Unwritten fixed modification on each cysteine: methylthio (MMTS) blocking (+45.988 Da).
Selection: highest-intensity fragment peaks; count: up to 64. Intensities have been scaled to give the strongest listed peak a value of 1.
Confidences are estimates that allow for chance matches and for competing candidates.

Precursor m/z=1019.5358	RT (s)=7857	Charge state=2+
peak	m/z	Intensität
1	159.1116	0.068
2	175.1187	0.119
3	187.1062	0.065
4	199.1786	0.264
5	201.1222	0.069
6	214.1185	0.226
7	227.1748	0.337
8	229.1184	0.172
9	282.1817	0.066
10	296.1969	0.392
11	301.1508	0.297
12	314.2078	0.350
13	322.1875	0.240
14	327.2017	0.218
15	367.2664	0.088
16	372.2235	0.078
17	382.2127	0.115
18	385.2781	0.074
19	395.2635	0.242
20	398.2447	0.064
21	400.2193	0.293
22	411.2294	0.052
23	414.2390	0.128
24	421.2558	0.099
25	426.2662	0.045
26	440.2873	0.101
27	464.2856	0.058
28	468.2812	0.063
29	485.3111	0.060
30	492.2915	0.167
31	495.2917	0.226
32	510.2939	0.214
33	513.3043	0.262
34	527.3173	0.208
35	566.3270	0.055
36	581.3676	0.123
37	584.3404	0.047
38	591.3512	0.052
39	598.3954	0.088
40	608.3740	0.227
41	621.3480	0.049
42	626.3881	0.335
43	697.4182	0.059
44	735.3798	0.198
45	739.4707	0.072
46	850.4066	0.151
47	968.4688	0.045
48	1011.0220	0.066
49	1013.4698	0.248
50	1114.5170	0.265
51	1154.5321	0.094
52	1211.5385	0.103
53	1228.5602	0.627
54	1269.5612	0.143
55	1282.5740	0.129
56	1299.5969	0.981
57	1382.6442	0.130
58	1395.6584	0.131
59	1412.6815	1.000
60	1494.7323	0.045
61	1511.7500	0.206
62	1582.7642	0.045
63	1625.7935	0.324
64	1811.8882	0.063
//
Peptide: LLSVNVLANTYDNEAVFR (confidence 0.99)
Precursor error: +1.9 ppm
Share of listed intensity explained: 79%
Bond coverage: 15 of 17
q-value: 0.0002
Source protein: GLOBIN domain-containing protein (HPBE_LOCUS8958, A0A183FNA3)
Observed mass: 2037.057 Da
Termini: one end was not made by the enzyme
Order not shown by the fragments: N13-E14
Marked peaks: int SV-CO at 159.11 | y(1)+ at 175.12 | int SV at 187.11 | a(2)+ at 199.18 | int LS at 201.12 | int VN at 214.12 | b(2)+ at 227.17 | b(3)-H2O+ at 296.20 | int SVN at 301.15 | b(3)+ at 314.21 | y(2)+ at 322.19 | int NVL at 327.20 | b(4)-H2O+ at 395.26 | int SVNV at 400.22 | y(3)+ at 421.26 | y(4)+ at 492.29 | b(5)-NH3+ at 510.29 | b(5)+ at 527.32 | a(6)+ at 598.40 | b(6)-H2O+ at 608.37 | b(6)+ at 626.39 | y(6)+ at 735.38 | b(7)+ at 739.47 | y(7)+ at 850.41 | precursor-NH3++ at 1011.02 | y(8)+ at 1013.47 | y(9)+ at 1114.52 | y(10)-NH3+ at 1211.54 | y(10)+ at 1228.56 | y(11)-NH3+ at 1282.57 | y(11)+ at 1299.60 | y(12)-NH3+ at 1395.66 | y(12)+ at 1412.68 | y(13)-NH3+ at 1494.73 | y(13)+ at 1511.75 | y(14)+ at 1625.79 | y(16)+ at 1811.89

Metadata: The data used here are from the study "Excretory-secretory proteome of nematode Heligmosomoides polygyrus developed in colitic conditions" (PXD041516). The sample is from Heligmosomoides polygyrus bakeri. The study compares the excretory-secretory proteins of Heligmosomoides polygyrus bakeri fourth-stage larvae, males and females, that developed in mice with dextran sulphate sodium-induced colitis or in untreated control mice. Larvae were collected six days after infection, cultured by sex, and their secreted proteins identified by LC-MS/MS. L4 larvae collected 6 days post infection, cultured in vitro by sex; excretory-secretory proteins trypsin digested; LC-MS/MS on LTQ Orbitrap Elite (HCD); Mascot search against NCBInr Nematoda. Digestion protease: trypsin. Instrument: LTQ Orbitrap Elite.